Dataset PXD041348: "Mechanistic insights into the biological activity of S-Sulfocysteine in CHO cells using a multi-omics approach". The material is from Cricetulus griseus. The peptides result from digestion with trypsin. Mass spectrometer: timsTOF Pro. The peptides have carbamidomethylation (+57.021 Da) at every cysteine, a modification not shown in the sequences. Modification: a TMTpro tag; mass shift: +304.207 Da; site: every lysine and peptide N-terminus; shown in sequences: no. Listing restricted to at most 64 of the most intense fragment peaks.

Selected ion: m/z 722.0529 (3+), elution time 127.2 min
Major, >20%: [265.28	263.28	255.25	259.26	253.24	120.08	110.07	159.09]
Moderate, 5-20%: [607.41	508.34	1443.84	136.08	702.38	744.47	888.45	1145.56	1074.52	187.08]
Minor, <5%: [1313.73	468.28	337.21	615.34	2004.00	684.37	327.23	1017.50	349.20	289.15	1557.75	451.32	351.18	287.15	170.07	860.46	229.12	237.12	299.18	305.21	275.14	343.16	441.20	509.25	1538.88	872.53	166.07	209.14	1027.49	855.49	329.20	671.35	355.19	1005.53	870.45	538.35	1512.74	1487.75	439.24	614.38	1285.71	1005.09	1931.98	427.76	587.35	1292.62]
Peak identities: 110.07 is imm(H), 120.08 is imm(F), 136.08 is imm(Y), 159.09 is imm(W), 305.21 is cleaved tag, 451.32 is y1, 468.28 is b1, 508.34 is y2, 587.35 is a2, 607.41 is y3, 615.34 is b2, 684.37 is b3-H2O, 702.38 is b3, 744.47 is y4, 855.49 is y5-NH3, 860.46 is a4, 870.45 is b4-H2O, 872.53 is y5, 888.45 is b4, 1017.50 is b5, 1074.52 is b6, 1145.56 is b7, 1292.62 is b8, 1557.75 is b10
Call: YFSWEGAFQHVGK
Posterior probability: 99%
Modified residues: only the fixed ones
Molecular formula: C91[13C]14H148N20[15N]4O25
Precursor error: -1.4 ppm
Cleavages seen: 12 of 12
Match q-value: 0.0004
Observed mass: 2163.137 Da
Specificity: one end was not made by the enzyme
Residues whose order the peaks leave open: none